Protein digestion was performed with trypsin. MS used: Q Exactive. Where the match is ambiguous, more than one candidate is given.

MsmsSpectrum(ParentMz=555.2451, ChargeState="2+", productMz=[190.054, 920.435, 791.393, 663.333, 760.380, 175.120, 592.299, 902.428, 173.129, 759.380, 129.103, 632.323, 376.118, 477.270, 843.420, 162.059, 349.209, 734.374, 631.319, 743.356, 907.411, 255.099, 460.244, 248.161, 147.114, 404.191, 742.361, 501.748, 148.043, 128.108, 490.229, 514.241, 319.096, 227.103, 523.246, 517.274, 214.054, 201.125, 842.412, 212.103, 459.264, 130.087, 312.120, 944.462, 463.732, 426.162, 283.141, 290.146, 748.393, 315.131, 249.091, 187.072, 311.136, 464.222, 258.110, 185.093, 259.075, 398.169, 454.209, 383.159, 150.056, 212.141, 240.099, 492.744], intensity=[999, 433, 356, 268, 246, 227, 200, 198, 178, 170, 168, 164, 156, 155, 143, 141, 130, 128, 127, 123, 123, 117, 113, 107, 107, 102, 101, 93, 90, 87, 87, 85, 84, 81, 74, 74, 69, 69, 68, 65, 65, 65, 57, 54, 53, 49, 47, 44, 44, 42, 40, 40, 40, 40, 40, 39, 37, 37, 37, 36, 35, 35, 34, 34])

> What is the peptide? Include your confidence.
[Acetyl]-M[Oxidation]EGAADQTTK (very strong)

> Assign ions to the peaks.
m/z 129.103: y1-H2O
m/z 130.087: y1-NH3
m/z 147.114: y1
m/z 162.059: a1
m/z 187.072: int(EG)
m/z 190.054: b1
m/z 240.099: int(EGA-H2O)
m/z 248.161: y2
m/z 255.099: b2-CH4SO
m/z 258.110: int(EGA)
m/z 312.120: b3-CH4SO
m/z 315.131: int(ADQ)
m/z 319.096: b2
m/z 349.209: y3
m/z 376.118: b3
m/z 383.159: b4-CH4SO
m/z 460.244: y4-NH3
m/z 477.270: y4
m/z 523.246: p-CH4SO++
m/z 592.299: y5
m/z 663.333: y6
m/z 734.374: y7
m/z 791.393: y8
m/z 902.428: y9-H2O
m/z 920.435: y9

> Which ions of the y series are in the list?
y1, y2, y3, y4, y5, y6, y7, y8 and y9.

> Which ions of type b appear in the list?
b1, b2 and b3.

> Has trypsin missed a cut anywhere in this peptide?
None present.